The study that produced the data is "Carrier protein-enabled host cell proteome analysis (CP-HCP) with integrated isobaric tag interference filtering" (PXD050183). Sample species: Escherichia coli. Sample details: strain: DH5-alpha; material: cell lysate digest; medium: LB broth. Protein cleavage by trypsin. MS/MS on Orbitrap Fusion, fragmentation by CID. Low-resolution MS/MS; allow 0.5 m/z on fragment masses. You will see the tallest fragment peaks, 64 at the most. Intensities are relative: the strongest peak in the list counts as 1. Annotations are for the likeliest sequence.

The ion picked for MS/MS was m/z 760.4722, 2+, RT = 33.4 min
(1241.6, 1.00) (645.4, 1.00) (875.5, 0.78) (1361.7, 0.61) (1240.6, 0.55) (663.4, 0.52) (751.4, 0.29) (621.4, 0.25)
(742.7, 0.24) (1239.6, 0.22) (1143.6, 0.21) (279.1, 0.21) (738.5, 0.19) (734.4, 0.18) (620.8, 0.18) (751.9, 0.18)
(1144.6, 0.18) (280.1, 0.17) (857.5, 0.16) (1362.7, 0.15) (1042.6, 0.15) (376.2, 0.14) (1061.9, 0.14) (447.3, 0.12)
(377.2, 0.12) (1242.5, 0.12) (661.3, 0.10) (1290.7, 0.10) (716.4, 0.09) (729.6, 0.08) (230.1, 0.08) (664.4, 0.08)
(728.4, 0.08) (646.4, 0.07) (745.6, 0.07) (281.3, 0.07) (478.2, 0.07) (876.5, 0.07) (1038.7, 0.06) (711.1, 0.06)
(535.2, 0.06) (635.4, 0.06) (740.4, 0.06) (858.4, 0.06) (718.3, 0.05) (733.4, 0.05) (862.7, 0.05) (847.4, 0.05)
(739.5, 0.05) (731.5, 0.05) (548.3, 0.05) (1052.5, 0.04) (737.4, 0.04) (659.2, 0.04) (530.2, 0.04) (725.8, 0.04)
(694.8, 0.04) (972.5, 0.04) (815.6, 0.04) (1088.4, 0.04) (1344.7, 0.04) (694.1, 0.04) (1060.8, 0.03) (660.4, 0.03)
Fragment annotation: 376.2 y1, 447.3 y2, 548.3 y3, 645.4 y4, 1042.6 y8, 1143.6 y9, 377.2 b1, 478.2 b2, 535.2 b3, 663.4 b4, 875.5 b6, 972.5 b7, 740.4 y5-18, 635.4 a4, 734.4 a5, 847.4 a6, 857.5 y6 or b6-18, 751.4 precursor-18^2, 664.4 b4 13C, 876.5 b6 13C
Assignment: [TMT6plex]-FTGQVLPTAK[TMT6plex] (99%)
Mods: a TMT 6/10/11-plex tag on the N-terminus and a TMT 6/10/11-plex tag on K10
Calculated mass: 1518.9176 Da
Mass error: +8.1 ppm
Matched intensity: 41%
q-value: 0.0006
From protein: 3-hydroxydecanoyl-[acyl-carrier-protein] dehydratase (fabA, P0A6Q4)
Species: Escherichia coli
Neutral mass: 1518.930 Da
Order taken from the database: V5-L6